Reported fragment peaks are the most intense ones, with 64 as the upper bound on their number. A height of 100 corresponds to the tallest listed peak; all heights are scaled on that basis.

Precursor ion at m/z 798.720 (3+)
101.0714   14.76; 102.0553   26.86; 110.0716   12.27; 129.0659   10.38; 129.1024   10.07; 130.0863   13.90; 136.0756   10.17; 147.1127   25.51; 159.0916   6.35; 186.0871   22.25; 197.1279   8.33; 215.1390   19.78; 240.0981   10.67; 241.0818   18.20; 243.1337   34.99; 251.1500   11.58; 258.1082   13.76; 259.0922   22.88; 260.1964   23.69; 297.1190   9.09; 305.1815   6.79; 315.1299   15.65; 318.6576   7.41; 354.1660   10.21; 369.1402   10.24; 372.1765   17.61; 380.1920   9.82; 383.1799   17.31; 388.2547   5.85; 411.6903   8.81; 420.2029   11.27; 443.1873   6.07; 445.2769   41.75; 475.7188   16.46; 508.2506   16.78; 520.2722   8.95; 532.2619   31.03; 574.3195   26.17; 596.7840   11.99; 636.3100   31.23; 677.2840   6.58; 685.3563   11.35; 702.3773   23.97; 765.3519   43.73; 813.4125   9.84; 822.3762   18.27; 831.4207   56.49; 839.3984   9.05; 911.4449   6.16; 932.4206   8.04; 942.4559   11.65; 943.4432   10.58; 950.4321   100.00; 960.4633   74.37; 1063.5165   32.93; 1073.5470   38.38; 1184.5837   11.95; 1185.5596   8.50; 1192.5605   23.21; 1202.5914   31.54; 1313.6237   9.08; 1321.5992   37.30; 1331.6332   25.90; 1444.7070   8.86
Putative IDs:
1) HLEQQEGQLEQ[Deamidated]LEEQEGQLK (confidence 99%)
Modified residues: deamidation on Q11
Intensity explained: 92%
Protein match: Involucrin (IVL, P07476)
Precursor neutral mass: 2393.138 Da
Stretches of unproven order: H1-L2
Labelled peaks: 101.07 imm Q, 102.06 imm E, 110.07 imm H, 129.10 y1-18, 130.09 y1-17, 147.11 y1, 186.09 int GQ, 215.14 int LE-28, 240.10 int EQ-18, 241.08 int EQ[Deamidated]-18, 243.13 int LE, 251.15 b2, 258.11 int EQ, 259.09 int EQ[Deamidated], 260.20 y2, 297.12 int QEG-18, 315.13 int QEG, 318.66 b5^2+, 354.17 int LEQ[Deamidated]-18, 372.18 int LEQ[Deamidated], 380.19 b3, 383.18 b6^2+, 388.25 y3, 411.69 b7^2+, 443.19 int QQEG, 445.28 y4, 475.72 b8^2+, 508.25 b4, 532.26 b9^2+, 574.32 y5, 596.78 b10^2+, 636.31 b5, 685.36 y6-17, 702.38 y6, 765.35 b6, 813.41 y7-18, 822.38 b7, 831.42 y7, 932.42 b8-18, 942.46 y8-18, 943.44 y8-17, 950.43 b8, 960.46 y8, 1063.52 b9, 1073.55 y9, 1184.58 y10-18, 1185.56 y10-17, 1192.56 b10, 1202.59 y10, 1313.62 y11-18, 1321.60 b11, 1331.63 y11, 1444.71 y12

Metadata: organism=Homo sapiens. The protein sample was treated with trypsin for digestion. Fragmentation by HCD.